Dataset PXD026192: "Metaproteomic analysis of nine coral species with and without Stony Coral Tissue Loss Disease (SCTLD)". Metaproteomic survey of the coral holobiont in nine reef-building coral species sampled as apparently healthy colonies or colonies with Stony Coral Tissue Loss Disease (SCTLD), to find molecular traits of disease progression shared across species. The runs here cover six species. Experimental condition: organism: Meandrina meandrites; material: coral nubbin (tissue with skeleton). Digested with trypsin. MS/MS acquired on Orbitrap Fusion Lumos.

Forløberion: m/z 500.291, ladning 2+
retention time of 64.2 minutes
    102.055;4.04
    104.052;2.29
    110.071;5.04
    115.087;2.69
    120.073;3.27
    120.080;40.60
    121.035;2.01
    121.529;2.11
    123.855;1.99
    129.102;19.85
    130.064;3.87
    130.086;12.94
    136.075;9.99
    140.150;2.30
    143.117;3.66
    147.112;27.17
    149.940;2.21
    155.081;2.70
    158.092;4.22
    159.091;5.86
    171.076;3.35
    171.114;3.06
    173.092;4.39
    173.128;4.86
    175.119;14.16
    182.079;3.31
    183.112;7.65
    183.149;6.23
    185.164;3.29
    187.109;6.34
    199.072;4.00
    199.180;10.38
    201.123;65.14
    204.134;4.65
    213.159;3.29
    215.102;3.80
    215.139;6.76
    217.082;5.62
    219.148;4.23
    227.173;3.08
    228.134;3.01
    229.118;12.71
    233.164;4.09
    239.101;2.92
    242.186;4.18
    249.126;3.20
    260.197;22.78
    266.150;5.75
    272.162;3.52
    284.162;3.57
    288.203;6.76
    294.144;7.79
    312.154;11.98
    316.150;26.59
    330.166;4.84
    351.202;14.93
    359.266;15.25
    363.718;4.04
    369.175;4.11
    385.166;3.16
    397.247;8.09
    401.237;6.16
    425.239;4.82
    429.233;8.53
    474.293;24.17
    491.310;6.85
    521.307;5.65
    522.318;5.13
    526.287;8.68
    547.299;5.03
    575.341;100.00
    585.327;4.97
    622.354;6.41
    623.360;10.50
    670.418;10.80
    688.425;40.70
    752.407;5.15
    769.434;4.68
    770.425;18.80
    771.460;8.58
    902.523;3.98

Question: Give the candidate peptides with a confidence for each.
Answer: [-17.0265]-QSLLTDVLK 0.99

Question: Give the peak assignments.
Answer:
y1-H2O 129.102
y1-NH3 130.086
y1 147.112
a2 171.076
b2 199.072
y2-H2O 242.186
y2 260.197
a3 284.162
b3-H2O 294.144
b3 312.154
internal TDV 316.150
internal LTD 330.166
y3 359.266
a4 397.247
b4 425.239
internal LTDV 429.233
y4 474.293
b5 526.287
y5 575.341
y6-H2O 670.418
y6 688.425